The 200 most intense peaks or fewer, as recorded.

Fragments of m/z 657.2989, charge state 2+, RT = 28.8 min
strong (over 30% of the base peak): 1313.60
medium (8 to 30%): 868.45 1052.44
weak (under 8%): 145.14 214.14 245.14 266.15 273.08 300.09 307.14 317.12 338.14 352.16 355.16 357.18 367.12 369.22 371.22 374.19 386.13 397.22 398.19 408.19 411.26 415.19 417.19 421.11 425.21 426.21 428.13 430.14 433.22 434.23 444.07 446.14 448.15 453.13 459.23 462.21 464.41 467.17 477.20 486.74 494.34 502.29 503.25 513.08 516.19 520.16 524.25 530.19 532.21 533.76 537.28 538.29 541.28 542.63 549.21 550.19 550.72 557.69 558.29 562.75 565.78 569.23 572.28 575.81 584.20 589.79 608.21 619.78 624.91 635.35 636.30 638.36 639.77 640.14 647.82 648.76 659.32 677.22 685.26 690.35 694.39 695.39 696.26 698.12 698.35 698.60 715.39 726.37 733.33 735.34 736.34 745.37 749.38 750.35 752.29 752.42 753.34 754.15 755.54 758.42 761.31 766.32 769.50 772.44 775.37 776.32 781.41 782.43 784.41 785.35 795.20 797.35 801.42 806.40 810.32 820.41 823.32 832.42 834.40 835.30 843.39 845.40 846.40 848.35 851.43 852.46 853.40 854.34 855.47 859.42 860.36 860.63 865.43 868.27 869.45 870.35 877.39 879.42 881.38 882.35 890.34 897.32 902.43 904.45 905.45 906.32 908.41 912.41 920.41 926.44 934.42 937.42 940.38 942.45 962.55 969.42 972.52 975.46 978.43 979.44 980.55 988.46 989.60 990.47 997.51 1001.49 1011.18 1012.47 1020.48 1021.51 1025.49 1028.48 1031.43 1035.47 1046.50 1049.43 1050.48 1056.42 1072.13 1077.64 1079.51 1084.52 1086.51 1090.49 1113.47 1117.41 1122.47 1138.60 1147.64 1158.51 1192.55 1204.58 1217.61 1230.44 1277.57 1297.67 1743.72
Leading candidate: NDSESSGVLYSR
Probability correct: 90%
Alternatives: none close
Mods: none
Elemental formula: C53H84N16O23
Share of listed intensity explained: 50%
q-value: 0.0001
Protein: Cytokine receptor-like factor 3 (CRLF3, Q8IUI8)
Taxon: Homo sapiens
Residues whose order the peaks leave open: N1-D2, G7-V8, S11-R12
Explained peaks: 425.21 = y3; 538.29 = y4; 694.39 = y6; 868.45 = y8; 997.51 = y9; 1084.52 = y10; 1052.44 = b10; 408.19 = y3-NH3; 851.43 = y8-NH3; 426.21 = y8-NH3 2+; 533.76 = y10-H2O 2+; 428.13 = b4-H2O; 1122.47 = b11-NH3; 1313.60 = p; 695.39 = y6 M+1; 869.45 = y8 M+1

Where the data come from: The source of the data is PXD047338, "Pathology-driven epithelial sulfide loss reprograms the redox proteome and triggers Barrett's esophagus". Sample source (organism): Homo sapiens. Experimental condition: material: esophageal biopsy. The peptides result from digestion with trypsin. The instrument in this experiment was timsTOF Pro 2.